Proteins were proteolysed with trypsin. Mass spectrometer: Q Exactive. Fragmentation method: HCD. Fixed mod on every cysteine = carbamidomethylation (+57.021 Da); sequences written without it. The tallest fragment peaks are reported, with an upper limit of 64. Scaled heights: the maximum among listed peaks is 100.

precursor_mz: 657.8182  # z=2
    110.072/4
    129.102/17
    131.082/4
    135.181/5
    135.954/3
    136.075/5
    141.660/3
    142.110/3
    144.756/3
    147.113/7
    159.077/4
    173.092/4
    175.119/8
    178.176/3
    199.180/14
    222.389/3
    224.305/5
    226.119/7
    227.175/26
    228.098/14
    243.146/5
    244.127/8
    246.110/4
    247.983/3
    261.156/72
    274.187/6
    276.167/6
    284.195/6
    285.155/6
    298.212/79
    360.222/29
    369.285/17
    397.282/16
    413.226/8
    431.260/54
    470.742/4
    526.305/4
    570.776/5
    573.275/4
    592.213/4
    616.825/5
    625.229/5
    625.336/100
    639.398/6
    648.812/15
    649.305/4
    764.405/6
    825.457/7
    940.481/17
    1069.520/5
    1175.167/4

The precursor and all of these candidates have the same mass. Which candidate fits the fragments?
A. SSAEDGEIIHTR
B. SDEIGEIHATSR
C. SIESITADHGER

A
Matching the b and y ions to the spectrum gives 11 for A, 1 for B and 1 for C.

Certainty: almost certain, 99%
Peak annotations: immonium H (110.07) | y1 (175.12) | b3-H2O (228.10) | b3 (246.11) | y2 (276.17) | y3 (413.23) | y8++ (470.74) | y4 (526.31) | y10++ (570.78) | y5 (639.40) | parent-H2O++ (648.81) | parent-NH3++ (649.31) | y7 (825.46) | y8 (940.48) | y9 (1069.52)